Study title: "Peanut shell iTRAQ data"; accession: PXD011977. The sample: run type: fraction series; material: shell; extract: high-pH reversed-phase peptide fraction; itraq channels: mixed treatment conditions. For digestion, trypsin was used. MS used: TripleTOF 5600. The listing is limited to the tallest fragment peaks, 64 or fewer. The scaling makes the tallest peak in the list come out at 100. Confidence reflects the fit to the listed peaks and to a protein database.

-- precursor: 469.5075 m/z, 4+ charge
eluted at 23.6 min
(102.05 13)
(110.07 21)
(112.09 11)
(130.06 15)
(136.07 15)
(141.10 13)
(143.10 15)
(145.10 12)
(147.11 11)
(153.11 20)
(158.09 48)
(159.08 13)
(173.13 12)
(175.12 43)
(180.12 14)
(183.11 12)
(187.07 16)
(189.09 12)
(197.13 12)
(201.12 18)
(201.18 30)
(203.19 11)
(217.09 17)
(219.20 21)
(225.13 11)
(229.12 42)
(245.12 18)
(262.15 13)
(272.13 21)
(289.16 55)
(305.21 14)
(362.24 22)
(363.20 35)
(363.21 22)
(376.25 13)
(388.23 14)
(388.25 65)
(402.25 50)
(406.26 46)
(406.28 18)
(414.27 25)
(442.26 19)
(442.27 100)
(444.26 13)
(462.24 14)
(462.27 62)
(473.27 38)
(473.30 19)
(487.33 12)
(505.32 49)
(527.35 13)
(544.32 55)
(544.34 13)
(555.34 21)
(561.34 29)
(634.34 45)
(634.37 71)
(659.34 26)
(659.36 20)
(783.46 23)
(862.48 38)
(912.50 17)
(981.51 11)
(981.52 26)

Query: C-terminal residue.
Arginine, written R.

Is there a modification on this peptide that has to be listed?
Yes, it is modified: an iTRAQ 8-plex tag on the N-terminus.

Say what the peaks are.
175.12 = y_1 | 262.15 = y_2 | 363.20 = y_3 | 462.27 = y_4 | 561.34 = y_5 | 442.27 = b_1 | 555.34 = b_2 | 783.46 = b_4 | 912.50 = b_5 | 158.09 = y_1-NH3 | 245.12 = y_2-NH3 | 444.26 = y_4-H2O | 544.32 = y_5-NH3 | 981.52 = b_6-H2O | 414.27 = a_1 | 527.35 = a_2 | 102.05 = immonium E | 110.07 = immonium H | 112.09 = immonium R-NH3 | 305.21 = whole tag

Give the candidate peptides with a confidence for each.
1) [+304.2054]-HILDESVSEVVTSR - 0.99
Likely also present: [+304.2054]-TVELDAALGGR (3+), giving 289.16 = y_3 | 402.25 = y_4 | 473.27 = y_5 | 505.32 = b_2 | 634.37 = b_3 | 659.34 = y_7 | 862.48 = b_5